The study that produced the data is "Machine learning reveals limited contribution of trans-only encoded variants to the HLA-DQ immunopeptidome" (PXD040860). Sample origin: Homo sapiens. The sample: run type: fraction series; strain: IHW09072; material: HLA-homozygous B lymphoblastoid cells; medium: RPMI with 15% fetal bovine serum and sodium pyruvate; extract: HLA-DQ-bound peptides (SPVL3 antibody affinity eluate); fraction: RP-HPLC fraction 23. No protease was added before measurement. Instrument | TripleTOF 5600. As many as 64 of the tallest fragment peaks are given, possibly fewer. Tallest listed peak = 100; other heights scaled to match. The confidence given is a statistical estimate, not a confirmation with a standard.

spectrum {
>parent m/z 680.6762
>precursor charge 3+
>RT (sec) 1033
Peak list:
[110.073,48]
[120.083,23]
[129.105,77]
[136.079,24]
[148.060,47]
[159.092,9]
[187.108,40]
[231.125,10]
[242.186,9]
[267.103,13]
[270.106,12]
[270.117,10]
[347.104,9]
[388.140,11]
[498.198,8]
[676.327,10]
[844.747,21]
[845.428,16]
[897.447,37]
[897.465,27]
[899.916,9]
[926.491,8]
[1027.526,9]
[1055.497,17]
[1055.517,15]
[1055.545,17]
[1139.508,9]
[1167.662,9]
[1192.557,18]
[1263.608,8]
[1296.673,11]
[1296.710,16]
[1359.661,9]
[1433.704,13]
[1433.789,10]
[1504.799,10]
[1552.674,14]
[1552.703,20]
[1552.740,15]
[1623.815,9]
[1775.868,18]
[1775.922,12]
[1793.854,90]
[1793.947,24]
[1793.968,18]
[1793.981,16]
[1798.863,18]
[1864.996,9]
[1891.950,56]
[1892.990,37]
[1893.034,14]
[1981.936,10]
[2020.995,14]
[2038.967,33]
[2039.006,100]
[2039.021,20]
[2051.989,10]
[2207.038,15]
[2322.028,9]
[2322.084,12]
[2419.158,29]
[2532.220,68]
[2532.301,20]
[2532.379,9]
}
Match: IKNWIRNIEEHASSDVE
Assignment confidence: high
PTMs: none
Molecular formula: C88H138N26O30
Theoretical neutral mass: 2039.0072 Da
Precursor mass error: -0.2 ppm
Backbone bonds with an ion: 7 of 16
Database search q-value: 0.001
Species: Homo sapiens
Residues the ladder does not order: I1-K2, N3-E9, S13-D15
Identified fragments:
148.060 y1
1798.863 y15
899.916 y15^2+
242.186 b2
1167.662 b9
1296.710 b10
1433.789 b11
1504.799 b12
897.447 b15^2+
1892.990 b16
1775.868 b15-H2O
110.073 imm H
159.092 imm W